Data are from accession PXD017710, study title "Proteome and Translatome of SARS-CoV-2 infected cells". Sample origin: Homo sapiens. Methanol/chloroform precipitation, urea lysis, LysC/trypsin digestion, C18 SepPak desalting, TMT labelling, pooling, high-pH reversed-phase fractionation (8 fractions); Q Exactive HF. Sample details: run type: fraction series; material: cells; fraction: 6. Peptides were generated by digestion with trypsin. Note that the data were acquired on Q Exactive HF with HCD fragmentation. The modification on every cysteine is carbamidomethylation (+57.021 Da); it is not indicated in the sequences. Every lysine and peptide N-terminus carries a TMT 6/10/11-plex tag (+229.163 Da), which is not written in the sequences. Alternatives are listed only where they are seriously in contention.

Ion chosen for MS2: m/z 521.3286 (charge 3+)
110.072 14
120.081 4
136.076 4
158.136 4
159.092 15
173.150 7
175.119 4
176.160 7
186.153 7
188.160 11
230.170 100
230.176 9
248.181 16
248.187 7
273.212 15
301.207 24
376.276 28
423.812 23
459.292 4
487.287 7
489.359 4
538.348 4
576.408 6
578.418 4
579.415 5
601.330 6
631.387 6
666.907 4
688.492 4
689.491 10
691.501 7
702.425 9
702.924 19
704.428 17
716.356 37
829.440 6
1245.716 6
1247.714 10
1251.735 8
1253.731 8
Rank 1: AWNDIKK
Chance of being right: 99%
Theoretical neutral mass: 1560.9596 Da
Mass error: +2.8 ppm
Intensity explained: 56%
Bond coverage: 6 of 6
Protein: Large ribosomal subunit protein uL4 (RPL4, P36578)
Protein positions: 176-182
Species: Homo sapiens
Marked peaks: imm W at 159.09 | cleaved tag at 230.17 | a1 at 273.21 | b1 at 301.21 | y1 at 376.28 | y3++ at 423.81 | a2 at 459.29 | b2 at 487.29 | y5++ at 538.35 | b3 at 601.33 | y6++ at 631.39 | b4 at 716.36 | b5 at 829.44